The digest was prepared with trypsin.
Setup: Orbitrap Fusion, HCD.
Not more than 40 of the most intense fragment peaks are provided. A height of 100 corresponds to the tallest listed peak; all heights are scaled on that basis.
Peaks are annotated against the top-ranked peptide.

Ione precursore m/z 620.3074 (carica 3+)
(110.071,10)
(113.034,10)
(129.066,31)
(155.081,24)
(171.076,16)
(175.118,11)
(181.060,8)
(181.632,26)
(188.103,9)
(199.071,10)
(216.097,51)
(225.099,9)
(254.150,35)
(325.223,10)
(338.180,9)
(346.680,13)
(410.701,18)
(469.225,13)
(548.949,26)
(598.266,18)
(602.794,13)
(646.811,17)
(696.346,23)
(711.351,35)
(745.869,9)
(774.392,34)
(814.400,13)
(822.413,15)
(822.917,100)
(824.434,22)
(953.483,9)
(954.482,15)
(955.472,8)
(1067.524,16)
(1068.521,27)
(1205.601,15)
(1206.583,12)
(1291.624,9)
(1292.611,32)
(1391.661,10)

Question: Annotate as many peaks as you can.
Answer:
- y1+ +R, 175.12
- y2+ +Y, 338.18
- y3+ +M, 469.23
- y4+ +E, 598.27
- y5+ +L, 711.35
- y6+ +I, 824.43
- y7+ +E, 953.48
- y8+ +N, 1067.52
- y9++ +H, 602.79
- y10+ +S, 1291.62
- y14++, 822.41
- b2+ +TN, 216.10
- b2-NH3+, 199.07
- b8-H2O+, 774.39
- a2+, 188.10
- int(PGV), 254.15
- immonium H, 110.07

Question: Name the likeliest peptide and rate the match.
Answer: TNPGVVSHNEILEMYR
Estimated confidence: very strong